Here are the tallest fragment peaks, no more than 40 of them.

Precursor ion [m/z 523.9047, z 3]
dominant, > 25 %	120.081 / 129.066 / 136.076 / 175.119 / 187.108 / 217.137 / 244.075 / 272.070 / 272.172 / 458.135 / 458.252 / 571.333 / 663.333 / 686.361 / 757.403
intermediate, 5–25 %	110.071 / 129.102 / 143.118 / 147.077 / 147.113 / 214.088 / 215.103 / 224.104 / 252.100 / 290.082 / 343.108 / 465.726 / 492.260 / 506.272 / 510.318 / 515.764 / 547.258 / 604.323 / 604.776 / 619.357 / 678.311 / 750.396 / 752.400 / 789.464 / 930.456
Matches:
#1 DVFDYGTM(ox)DHVVR, secure
Modifications: oxidation on M8; Chemical formula: C68H100N18O23S; Calculated monoisotopic mass: 1568.6929 Da; Backbone bonds with an ion: 6 of 12; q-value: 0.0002; Observed mass: 1568.692 Da
Peak assignments: Imm-H (110.07) | Imm-F (120.08) | Imm-Y (136.08) | y1 (175.12) | a2 (187.11) | b2 (215.10) | y8^2+ (465.73) | y4 (510.32) | y9^2+ (547.26) | y10^2+ (604.78) | y11^2+ (678.31) | y8 (930.46)

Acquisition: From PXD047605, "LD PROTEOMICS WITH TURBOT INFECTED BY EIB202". In terms of species, the sample is from Scophthalmus maximus. Protease for the digest: trypsin. Run on Q Exactive HF, fragmented with HCD.